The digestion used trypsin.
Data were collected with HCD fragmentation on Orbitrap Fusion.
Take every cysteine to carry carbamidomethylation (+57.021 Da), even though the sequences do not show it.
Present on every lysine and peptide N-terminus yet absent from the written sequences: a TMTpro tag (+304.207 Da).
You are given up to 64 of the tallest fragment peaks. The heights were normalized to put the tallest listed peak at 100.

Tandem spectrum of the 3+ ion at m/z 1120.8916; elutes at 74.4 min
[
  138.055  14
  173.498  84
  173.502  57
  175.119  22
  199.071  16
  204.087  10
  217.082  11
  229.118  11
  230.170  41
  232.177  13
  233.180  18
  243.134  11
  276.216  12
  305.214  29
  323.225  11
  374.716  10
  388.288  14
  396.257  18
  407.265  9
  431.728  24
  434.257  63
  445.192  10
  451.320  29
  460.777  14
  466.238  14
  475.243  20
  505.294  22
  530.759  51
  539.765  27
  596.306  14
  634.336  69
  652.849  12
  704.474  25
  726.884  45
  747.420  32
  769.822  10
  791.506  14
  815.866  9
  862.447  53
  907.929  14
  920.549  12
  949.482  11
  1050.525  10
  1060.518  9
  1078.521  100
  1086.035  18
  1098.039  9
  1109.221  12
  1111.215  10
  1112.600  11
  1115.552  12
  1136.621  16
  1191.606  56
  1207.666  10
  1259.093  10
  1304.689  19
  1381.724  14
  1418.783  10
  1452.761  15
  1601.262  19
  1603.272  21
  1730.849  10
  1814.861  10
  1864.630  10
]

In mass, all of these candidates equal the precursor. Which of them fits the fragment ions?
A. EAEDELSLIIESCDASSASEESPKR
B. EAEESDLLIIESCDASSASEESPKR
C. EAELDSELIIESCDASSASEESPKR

C.

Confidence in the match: confident, 99%
Marked peaks:
y1: 175.119
int. SE-H2O: 199.071
int. SE: 217.082
int. LD: 229.118
int. EL: 243.134
intact tag: 305.214
y4(2+): 396.257
b1: 434.257
int. ELDS: 445.192
y5(2+): 460.777
b2: 505.294
b3: 634.336
y3: 704.474
y11(2+): 726.884
b4: 747.420
y4: 791.506
b5: 862.447
y14(2+): 907.929
y5: 920.549
b6: 949.482
a7: 1050.525
b7-H2O: 1060.518
b7: 1078.521
y7: 1136.621
b8: 1191.606
y8: 1207.666
b9: 1304.689
y10: 1381.724
y11: 1452.761
y14: 1814.861